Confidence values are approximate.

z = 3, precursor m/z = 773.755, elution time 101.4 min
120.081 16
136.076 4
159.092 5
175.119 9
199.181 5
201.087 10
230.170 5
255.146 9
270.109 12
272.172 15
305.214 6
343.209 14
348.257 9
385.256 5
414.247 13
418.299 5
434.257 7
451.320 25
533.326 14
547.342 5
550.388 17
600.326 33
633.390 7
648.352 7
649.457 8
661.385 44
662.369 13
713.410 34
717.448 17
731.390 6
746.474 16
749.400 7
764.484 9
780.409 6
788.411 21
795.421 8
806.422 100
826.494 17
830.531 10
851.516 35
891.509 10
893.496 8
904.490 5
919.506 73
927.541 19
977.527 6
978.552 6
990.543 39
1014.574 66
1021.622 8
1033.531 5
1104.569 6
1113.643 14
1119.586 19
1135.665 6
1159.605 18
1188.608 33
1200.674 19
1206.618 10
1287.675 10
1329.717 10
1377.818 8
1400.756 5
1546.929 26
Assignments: 175.119 [y1 +R], 272.172 [y2 +P], 343.209 [y3 +A], 414.247 [y4 +A], 600.326 [y5 +W], 713.410 [y6 +I], 826.494 [y7 +L], 927.541 [y8 +T], 1014.574 [y9 +S], 1113.643 [y10 +V], 1200.674 [y11 +S], 1329.717 [y12 +E], 1400.756 [y13 +A], 434.257 [b1 +[TMTpro]-E], 547.342 [b2 +L], 662.369 [b3 +D], 749.400 [b4 +S], 806.422 [b5 +G], 919.506 [b6 +L], 990.543 [b7 +A], 1119.586 [b8 +E], 1206.618 [b9 +S], 255.146 [y2-NH3], 731.390 [b4-H2O], 788.411 [b5-H2O], 1188.608 [b9-H2O], 1287.675 [b10-H2O], 891.509 [a6], 201.087 [int AE], 159.092 [Imm-W], 305.214 [whole tag]
ID: [TMTpro]-ELDSGLAESVSTLIWAAPR (99%)
Chemical formula: C97[13C]7H168N24[15N]2O33
Calculated monoisotopic mass: 2318.2443 Da
Intensity explained: 63%
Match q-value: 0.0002
Precursor neutral mass: 2318.243 Da
Further peaks fit a co-eluting peptide: [TMTpro]-GLIEIISNAAEYENIPIR (3+), giving 385.256 [y3], 717.448 [b4], 830.531 [b5], 904.490 [y7], 1033.531 [y8], 1104.569 [y9]

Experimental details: In terms of species, the sample is from Rattus norvegicus. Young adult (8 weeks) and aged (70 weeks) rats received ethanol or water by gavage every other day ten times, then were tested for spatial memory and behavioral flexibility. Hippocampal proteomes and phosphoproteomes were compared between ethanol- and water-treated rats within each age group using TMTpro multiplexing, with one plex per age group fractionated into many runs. The sample: material: hippocampus; time: aged (70 weeks old at start); tmt mix: ethanol gavage and water gavage rats; fraction: 8. The sample was digested using trypsin. Data were collected on Q Exactive HF.